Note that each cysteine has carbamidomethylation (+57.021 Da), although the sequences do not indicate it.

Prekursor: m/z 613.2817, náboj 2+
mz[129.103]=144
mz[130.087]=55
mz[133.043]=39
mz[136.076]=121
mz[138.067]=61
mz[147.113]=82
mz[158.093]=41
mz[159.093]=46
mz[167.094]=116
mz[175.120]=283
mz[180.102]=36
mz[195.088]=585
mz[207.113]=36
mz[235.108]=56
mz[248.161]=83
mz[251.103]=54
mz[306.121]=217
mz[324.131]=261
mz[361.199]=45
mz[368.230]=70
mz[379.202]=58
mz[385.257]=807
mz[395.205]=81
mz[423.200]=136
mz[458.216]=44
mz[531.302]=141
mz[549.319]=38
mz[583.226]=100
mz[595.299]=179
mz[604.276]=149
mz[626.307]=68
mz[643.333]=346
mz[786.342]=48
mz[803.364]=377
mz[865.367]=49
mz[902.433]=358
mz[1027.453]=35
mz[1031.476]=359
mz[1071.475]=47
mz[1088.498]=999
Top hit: HGEVCPANWR, 0.99
Formula: C52H76N18O15S
Error: +2.5 ppm
Intensity explained: 70%
Protein: thioredoxin-dependent peroxiredoxin (692638, A0A8R2G729)
Protein positions: 217-226
Measured neutral mass: 1224.549 Da
Fragment matches:
| m/z | ion |
|---|---|
| 1088.498 | y9 |
| 195.088 | b2 |
| 803.364 | y6 |
| 1031.476 | y8 |
| 902.433 | y7 |
| 643.333 | y5 |
| 175.120 | y1 |
| 324.131 | b3 |
| 306.121 | b3-H2O |
| 604.276 | parent-H2O++ |
| 423.200 | b4 |
| 167.094 | a2 |
| 583.226 | b5 |
| 395.205 | a4 |
| 626.307 | y5-NH3 |
| 865.367 | b8 |
| 786.342 | y6-NH3 |
| 1071.475 | y9-NH3 |
| 159.093 | Imm-W |
| 361.199 | y2 |
| 458.216 | y3-NH3 |
| 158.093 | y1-NH3 |
| 133.043 | Imm-C(cam) |

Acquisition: Sample source (organism): Bombyx mori. Sample conditions: material: whole animal; time: pupa, day 3 post-pupation; stage: pupa. Digested with trypsin. Mass spectrometer: Orbitrap Exploris 480. Fragmentation method: HCD.